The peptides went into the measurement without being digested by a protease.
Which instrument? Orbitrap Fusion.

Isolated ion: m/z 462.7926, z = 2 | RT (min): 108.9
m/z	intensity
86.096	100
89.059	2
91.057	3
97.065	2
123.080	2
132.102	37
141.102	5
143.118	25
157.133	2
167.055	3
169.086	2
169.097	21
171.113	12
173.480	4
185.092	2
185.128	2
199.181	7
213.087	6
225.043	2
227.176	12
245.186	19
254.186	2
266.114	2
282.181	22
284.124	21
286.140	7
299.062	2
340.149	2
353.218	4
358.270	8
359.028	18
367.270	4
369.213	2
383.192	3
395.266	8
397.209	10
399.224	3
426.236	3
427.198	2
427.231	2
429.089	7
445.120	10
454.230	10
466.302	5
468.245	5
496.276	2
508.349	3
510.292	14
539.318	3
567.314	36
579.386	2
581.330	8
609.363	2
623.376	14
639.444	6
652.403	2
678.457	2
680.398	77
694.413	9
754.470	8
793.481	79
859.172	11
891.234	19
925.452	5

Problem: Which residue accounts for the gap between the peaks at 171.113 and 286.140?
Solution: The match is aspartate (D): gap 115.027, residue mass 115.027.

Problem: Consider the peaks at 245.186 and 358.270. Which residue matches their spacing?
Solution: Here the gap is 113.084, a match for leucine or isoleucine (L/I) with its residue mass of 113.084.

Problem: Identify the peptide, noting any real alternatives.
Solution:
- AVDPAILLI (confidence 98%)

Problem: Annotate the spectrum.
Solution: 86.096 immonium L/I; 132.102 y1; 141.102 int. PA-28; 143.118 a2; 157.133 int. AI-28; 169.097 int. PA; 171.113 b2; 185.092 int. DP-28; 185.128 int. AI; 213.087 int. DP; 227.176 y2-18; 245.186 y2; 282.181 int. PAI; 284.124 int. DPA; 286.140 b3; 358.270 y3; 383.192 b4; 395.266 int. PAIL; 397.209 int. DPAI; 426.236 a5; 454.230 b5; 508.349 int. PAILL; 539.318 a6; 567.314 b6; 639.444 y6; 652.403 a7; 680.398 b7; 754.470 y7; 793.481 b8

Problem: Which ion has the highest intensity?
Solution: Ion: immonium L/I. m/z: 86.096. Corresponds to the immonium ion of leucine or isoleucine.